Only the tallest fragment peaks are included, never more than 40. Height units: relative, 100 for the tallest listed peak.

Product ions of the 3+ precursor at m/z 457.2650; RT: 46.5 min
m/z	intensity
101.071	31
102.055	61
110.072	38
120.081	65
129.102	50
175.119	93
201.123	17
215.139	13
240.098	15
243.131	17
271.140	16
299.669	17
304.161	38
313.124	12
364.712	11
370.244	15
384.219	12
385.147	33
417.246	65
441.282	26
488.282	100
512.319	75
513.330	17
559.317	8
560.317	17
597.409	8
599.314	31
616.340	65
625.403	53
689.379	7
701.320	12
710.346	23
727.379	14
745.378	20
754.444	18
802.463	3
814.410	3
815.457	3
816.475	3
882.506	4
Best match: KLQAALEQALER
Confidence: 0.99
PTMs: none; Formula: C59H104N18O19; Calculated mass: 1368.7725 Da; Error: +0.5 ppm; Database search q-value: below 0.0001; Neutral mass: 1368.773 Da; Order not fixed by the main ion series: K1-Q3
Interpreted peaks: imm Q = 101.07; imm E = 102.06; y1+ = 175.12; internal LE-CO = 215.14; internal LE = 243.13; internal QAA = 271.14; y5-H2O++ = 299.67; y2+ = 304.16; b3+ = 370.24; y3+ = 417.25; b4+ = 441.28; y4+ = 488.28; b5+ = 512.32; a6+ = 597.41; y5-NH3+ = 599.31; y5+ = 616.34; b6+ = 625.40; y6-H2O+ = 727.38; y6+ = 745.38; b7+ = 754.44; b8+ = 882.51

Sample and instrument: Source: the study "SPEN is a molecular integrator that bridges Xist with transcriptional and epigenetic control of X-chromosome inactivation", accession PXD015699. Sample source (organism): Mus musculus. Proteolysis was carried out with trypsin. The peptide ions were fragmented by HCD; the mass spectrometer was Q Exactive HF-X.